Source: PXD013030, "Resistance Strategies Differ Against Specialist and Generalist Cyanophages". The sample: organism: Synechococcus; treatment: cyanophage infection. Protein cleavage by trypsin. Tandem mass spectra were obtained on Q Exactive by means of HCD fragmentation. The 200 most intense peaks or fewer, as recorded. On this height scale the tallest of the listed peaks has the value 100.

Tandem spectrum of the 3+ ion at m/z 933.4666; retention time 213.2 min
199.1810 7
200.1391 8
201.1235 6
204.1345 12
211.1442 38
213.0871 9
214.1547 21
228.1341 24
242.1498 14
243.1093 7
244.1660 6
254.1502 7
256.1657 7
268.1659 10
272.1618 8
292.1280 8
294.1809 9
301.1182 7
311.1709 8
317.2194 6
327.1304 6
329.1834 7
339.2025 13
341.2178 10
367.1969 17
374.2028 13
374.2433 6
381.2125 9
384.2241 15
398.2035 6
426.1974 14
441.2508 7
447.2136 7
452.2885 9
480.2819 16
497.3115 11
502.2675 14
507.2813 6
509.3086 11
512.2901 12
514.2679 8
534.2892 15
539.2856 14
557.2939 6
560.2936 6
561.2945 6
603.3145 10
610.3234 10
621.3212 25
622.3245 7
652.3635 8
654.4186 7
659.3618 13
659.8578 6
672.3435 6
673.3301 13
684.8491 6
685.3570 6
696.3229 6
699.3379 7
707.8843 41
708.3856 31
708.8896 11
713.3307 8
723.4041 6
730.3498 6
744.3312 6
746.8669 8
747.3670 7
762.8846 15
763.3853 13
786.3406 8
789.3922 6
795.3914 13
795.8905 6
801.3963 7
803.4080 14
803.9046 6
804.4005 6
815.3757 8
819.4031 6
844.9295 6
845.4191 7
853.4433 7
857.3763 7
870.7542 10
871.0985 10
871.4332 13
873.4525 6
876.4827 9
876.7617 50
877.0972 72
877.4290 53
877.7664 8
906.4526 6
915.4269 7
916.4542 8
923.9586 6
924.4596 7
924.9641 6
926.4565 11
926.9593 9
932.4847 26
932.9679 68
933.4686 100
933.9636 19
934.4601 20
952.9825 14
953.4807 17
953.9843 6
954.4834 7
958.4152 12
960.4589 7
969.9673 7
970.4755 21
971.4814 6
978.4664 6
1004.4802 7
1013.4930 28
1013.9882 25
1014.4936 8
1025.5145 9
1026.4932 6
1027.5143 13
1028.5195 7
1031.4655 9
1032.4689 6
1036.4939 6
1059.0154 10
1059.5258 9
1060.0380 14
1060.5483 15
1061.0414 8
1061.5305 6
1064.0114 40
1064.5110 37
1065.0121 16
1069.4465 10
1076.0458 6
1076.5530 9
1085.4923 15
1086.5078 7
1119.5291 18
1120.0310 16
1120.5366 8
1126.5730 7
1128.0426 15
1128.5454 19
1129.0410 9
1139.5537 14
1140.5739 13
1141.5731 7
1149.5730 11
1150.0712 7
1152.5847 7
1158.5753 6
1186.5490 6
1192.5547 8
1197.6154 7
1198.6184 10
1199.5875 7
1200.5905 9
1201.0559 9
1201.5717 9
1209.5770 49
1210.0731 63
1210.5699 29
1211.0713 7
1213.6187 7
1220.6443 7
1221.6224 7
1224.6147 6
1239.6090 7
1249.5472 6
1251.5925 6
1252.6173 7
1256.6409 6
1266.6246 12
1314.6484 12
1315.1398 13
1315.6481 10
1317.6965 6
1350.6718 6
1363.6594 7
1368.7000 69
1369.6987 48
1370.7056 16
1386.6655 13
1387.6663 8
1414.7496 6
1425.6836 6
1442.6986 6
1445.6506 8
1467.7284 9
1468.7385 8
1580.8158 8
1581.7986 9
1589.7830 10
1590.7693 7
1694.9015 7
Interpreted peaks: no assignments
Peptide candidates: unknown
Neutral mass: 2797.378 Da